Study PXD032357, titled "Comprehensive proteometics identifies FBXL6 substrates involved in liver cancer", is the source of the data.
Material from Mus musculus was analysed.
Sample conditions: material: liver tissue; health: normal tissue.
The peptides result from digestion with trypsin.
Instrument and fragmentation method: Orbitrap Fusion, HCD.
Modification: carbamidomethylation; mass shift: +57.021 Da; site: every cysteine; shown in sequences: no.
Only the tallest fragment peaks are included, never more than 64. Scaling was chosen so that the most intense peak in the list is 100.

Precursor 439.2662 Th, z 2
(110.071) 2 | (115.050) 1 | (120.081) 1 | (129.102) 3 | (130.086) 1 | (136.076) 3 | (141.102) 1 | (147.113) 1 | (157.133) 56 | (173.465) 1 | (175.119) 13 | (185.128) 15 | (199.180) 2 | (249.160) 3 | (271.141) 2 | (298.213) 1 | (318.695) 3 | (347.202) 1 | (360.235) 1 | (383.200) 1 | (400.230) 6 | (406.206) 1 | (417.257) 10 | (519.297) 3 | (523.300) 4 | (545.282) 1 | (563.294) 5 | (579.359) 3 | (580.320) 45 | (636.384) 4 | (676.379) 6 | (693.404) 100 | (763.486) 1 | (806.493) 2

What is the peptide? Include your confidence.
IAIYKNR (prob. 95%)

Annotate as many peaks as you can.
136.076 immonium Y, 157.133 a2, 175.119 y1, 185.128 b2, 298.213 b3, 347.202 y5^2+, 400.230 y3-17, 406.206 int(YKN), 417.257 y3, 563.294 y4-17, 580.320 y4, 676.379 y5-17, 693.404 y5